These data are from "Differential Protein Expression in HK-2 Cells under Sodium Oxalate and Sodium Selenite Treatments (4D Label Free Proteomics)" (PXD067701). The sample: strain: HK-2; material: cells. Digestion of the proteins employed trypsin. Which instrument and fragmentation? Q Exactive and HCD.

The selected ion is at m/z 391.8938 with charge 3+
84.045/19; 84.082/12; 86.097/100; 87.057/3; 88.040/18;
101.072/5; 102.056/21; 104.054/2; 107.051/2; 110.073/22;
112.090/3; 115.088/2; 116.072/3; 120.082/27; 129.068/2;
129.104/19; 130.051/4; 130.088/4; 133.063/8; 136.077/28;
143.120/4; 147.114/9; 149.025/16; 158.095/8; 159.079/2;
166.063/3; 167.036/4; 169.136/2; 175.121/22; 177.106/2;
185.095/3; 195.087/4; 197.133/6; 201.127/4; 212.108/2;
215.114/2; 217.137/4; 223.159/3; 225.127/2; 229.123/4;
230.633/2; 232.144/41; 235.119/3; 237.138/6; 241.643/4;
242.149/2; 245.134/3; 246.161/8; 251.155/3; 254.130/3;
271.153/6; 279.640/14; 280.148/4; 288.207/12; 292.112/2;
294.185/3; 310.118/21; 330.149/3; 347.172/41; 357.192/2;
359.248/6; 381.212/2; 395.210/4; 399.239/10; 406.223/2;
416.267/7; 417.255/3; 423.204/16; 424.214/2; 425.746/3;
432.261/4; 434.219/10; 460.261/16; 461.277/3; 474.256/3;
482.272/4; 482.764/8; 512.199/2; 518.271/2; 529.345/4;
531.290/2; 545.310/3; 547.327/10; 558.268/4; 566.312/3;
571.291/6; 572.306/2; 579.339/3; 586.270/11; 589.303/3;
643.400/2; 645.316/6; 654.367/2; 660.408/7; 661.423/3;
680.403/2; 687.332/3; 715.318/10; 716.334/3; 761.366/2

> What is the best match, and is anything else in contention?
NRYPNLQLR, probability 99%

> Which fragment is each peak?
| m/z | ion |
|---|---|
| 84.05 | Imm-Q-17 |
| 86.10 | Imm-L/I |
| 87.06 | a1 |
| 101.07 | Imm-Q |
| 112.09 | Imm-R-17 |
| 136.08 | b2^2 |
| 158.10 | y1-17 |
| 175.12 | y1 |
| 254.13 | b2-17 |
| 271.15 | b2 |
| 288.21 | y2 |
| 399.24 | y3-17 |
| 406.22 | a3 |
| 416.27 | y3 |
| 434.22 | b3 |
| 529.35 | y4 |
| 643.40 | y5 |
| 645.32 | b5 |